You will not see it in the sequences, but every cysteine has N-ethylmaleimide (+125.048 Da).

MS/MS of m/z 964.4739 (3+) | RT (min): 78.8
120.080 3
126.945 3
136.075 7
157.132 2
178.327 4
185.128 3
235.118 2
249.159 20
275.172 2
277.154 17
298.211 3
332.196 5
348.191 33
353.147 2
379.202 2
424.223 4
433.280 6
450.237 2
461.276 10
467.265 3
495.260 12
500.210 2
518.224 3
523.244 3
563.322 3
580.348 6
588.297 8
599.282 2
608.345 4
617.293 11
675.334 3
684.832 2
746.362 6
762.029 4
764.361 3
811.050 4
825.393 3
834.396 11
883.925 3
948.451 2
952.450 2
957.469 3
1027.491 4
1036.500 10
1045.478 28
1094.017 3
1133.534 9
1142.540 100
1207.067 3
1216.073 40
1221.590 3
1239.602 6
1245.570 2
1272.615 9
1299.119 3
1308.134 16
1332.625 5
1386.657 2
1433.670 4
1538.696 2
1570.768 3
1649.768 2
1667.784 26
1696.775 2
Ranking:
1. YIALFPDGTFVPHTSSIPSDASPSEQK, 99%
Modifications: none
Calculated mass: 2890.4025 Da
Bond coverage: 16 of 26
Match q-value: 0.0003
Residues whose order the peaks leave open: Y1-I2, G8-T9, P12-H13, S15-I17, P18-D20, P23-E25, Q26-K27
Fragment matches:
120.080	Imm-F
136.075	Imm-Y
157.132	internal IA-CO
185.128	internal IA
235.118	internal PH
249.159	a2
275.172	y2
277.154	b2
298.211	internal IAL
332.196	internal ALF
348.191	b3
433.280	a4
461.276	b4
518.224	internal PDGTF
523.244	y10^2
580.348	a5
588.297	y5
608.345	b5
617.293	internal PDGTFV
675.334	y6
746.362	y7
825.393	y16-H2O^2
834.396	y16^2
883.925	y17^2
948.451	y18-H2O^2
957.469	y18^2
1027.491	y20-H2O^2
1036.500	y20^2
1045.478	y10
1094.017	y21^2
1133.534	y22-H2O^2
1142.540	y22^2
1207.067	y23-H2O^2
1216.073	y23^2
1272.615	y24^2
1299.119	y25-H2O^2
1308.134	y25^2
1332.625	y13
1433.670	y14
1649.768	y16-H2O
1667.784	y16

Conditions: Organisms in this study: Yarrowia lipolytica and Rhodotorula toruloides. Sample details: strain: IFO0880; material: cells; method: label-free data-dependent acquisition, Orbitrap Fusion Lumos. The digest was prepared with trypsin. Ions fragmented via HCD.